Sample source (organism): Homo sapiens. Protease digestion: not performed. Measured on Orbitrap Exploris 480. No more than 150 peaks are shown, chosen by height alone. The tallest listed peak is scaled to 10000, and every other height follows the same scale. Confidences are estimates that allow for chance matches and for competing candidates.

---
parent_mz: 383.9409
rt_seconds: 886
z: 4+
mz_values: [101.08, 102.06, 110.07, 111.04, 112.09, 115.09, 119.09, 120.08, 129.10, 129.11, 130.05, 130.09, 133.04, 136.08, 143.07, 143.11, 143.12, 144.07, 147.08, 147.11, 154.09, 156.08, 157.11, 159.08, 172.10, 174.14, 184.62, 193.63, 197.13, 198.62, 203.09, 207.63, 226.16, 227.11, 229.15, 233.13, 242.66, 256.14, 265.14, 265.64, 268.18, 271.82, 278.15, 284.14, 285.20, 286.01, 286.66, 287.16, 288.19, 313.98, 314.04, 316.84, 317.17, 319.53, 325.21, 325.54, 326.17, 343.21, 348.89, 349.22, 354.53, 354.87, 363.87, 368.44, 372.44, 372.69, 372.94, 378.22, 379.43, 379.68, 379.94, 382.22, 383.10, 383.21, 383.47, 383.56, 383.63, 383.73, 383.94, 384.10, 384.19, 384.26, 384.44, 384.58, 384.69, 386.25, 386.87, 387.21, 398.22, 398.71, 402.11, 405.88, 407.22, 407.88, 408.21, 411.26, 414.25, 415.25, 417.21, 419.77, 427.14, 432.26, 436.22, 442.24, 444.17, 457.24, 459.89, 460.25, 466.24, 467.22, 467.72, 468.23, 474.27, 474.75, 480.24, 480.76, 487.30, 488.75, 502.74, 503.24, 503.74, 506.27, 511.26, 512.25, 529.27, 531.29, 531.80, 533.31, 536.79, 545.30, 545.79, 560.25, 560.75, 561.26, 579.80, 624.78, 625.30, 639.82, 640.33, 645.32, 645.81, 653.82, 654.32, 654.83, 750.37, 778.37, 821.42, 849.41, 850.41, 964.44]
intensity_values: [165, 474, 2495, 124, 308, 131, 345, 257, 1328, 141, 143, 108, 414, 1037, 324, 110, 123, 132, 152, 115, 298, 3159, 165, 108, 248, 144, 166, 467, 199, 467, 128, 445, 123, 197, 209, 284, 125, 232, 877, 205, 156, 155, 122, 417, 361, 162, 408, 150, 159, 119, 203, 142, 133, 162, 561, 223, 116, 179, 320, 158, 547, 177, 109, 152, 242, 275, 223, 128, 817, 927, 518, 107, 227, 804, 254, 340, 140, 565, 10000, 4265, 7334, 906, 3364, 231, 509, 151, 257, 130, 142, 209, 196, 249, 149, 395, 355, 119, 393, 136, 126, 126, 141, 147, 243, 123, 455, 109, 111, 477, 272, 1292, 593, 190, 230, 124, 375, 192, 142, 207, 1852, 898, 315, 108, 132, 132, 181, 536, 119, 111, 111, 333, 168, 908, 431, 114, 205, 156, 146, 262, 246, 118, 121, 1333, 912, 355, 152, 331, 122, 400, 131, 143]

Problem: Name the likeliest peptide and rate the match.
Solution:
1. RKEDAGRYLC(+57.02)GAH [0.99]

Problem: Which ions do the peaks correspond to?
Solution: 156.08 is y1 | 227.11 is y2 | 284.14 is y3 | 444.17 is y4 | 467.22 is y8++ | 502.74 is y9++ | 560.25 is y10++ | 624.78 is y11++ | 285.20 is b2 | 143.11 is b2++ | 414.25 is b3 | 207.63 is b3++ | 529.27 is b4 | 265.14 is b4++ | 407.22 is b7++ | 271.82 is b7+++ | 488.75 is b8++ | 326.17 is b8+++ | 545.30 is b9++ | 363.87 is b9+++ | 417.21 is b10+++ | 653.82 is b11++ | 436.22 is b11+++ | 459.89 is b12+++ | 268.18 is b2-NH3 | 198.62 is b3-H2O++ | 511.26 is b4-H2O | 512.25 is b4-NH3 | 256.14 is b4-H2O++ | 398.22 is b7-H2O++ | 398.71 is b7-NH3++ | 480.24 is b8-NH3++ | 129.11 is a1 | 386.25 is a3 | 379.43 is precursor-H2O++++ | 379.68 is precursor-NH3++++ | 383.94 is precursor++++ | 102.06 is imm. E | 110.07 is imm. H | 112.09 is imm. R-NH3 | 133.04 is imm. C(cam) | 136.08 is imm. Y | 265.64 is b4++ isotope | 379.94 is precursor-NH3++++ isotope | 384.19 is precursor++++ isotope | 384.44 is precursor++++ 2nd isotope | 384.69 is precursor++++ 3rd isotope | 467.72 is y8++ isotope | 503.24 is y9++ isotope | 503.74 is y9++ 2nd isotope | 560.75 is y10++ isotope | 561.26 is y10++ 2nd isotope | 654.32 is b11++ isotope | 654.83 is b11++ 2nd isotope